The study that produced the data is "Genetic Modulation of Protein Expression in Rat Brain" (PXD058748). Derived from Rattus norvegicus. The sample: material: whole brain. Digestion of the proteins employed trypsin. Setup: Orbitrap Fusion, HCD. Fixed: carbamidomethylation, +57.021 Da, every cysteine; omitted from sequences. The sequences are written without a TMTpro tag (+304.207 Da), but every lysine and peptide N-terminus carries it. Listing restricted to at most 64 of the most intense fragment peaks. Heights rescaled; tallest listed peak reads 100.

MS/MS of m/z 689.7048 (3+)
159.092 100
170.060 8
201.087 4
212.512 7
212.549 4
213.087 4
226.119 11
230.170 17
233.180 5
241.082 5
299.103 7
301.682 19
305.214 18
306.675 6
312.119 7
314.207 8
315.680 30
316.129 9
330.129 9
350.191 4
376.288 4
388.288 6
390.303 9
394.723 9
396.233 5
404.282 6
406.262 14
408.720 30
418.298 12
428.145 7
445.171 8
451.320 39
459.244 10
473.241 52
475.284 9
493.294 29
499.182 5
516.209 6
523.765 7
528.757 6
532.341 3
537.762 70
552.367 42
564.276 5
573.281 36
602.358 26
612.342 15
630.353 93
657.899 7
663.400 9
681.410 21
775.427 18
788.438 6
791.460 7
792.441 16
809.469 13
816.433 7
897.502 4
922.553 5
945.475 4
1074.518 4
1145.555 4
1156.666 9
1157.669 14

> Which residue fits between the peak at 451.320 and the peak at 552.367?
The separation is 101.047, consistent with threonine (T) at residue mass 101.048.

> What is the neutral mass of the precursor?
Subtract 1.00728 from the m/z and multiply the result by 3: 2066.093 Da.

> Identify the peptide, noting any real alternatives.
TSHWEEAIQETK, 0.99

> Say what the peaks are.
| m/z | ion |
|---|---|
| 159.09 | Imm-W |
| 201.09 | int. EA |
| 305.21 | whole tag |
| 306.68 | b3-18^2 |
| 312.12 | int. EEA-18 |
| 315.68 | b3^2 |
| 316.13 | int. WE |
| 330.13 | int. EEA |
| 396.23 | y4-18^2 |
| 406.26 | b1 |
| 408.72 | b4^2 |
| 445.17 | int. WEE |
| 451.32 | y1 |
| 473.24 | b5^2 |
| 475.28 | b2-18 |
| 493.29 | b2 |
| 516.21 | int. WEEA |
| 528.76 | b6-18^2 |
| 537.76 | b6^2 |
| 552.37 | y2 |
| 564.28 | b7-18^2 |
| 573.28 | b7^2 |
| 602.36 | a3 |
| 612.34 | b3-18 |
| 630.35 | b3 |
| 663.40 | y3-18 |
| 681.41 | y3 |
| 788.44 | a4 |
| 791.46 | y4-18 |
| 792.44 | y4-17 |
| 809.47 | y4 |
| 816.43 | b4 |
| 922.55 | y5 |
| 945.48 | b5 |
| 1074.52 | b6 |
| 1145.56 | b7 |

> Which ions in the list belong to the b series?
b1, b2, b3, b4, b5, b6 and b7.

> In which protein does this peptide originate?
N-acylneuraminate-9-phosphatase (Nanp, Q5M969), residues 73 to 84.

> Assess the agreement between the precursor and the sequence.
The deviation from the calculated m/z of 689.7049 is -0.2 ppm.

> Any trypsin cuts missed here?
No missed cleavages.